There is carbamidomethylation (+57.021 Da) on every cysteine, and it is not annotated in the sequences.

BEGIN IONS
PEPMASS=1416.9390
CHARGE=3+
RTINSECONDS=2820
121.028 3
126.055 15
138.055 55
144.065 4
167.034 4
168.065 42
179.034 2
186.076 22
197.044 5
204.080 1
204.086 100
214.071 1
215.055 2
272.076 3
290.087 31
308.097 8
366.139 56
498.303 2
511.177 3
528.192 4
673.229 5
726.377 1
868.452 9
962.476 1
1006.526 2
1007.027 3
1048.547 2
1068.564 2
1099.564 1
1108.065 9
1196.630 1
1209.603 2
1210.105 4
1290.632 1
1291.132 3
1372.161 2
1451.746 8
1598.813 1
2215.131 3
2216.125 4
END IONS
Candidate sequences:
* VN[Glycan:HexNAc4Hex5NeuGc2]LSFPSAQSLPASDTHLK (prob. 0.90)
PTMs: an N-glycan of composition HexNAc4Hex5NeuGc2 on N2
Formula: C173H278N30O92
Theoretical neutral mass: 4247.7997 Da
Share of listed intensity explained: 88%
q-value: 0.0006
From protein: Pregnancy zone protein (Pzp, Q61838)
Protein positions: 567-585
Labelled peaks: 138.055 HexNAc fragment oxonium | 144.065 HexNAc fragment oxonium | 168.065 HexNAc-2H2O oxonium | 186.076 HexNAc-H2O oxonium | 204.086 HexNAc oxonium | 290.087 NeuGc-H2O oxonium | 308.097 NeuGc oxonium | 366.139 HexHexNAc oxonium | 498.303 y(4)+ | 528.192 Hex2HexNAc oxonium | 726.377 y(14)++ | 868.452 y(8)+ | 1006.526 Y0++ | 1007.027 Y0++ isotope | 1068.564 y(10)+ | 1108.065 Y1++ | 1196.630 y(11)+ | 1209.603 Y2++ | 1210.105 Y2++ isotope | 1290.632 Y3++ | 1291.132 Y3++ isotope | 1451.746 y(14)+ | 1598.813 y(15)+ | 2215.131 Y1+ | 2216.125 Y1+ isotope

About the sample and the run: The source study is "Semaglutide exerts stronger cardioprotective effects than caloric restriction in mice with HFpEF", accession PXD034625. The sample material stems from Mus musculus. Recorded for this sample: material: blood plasma. The protease used was trypsin. MS/MS fragmentation: HCD.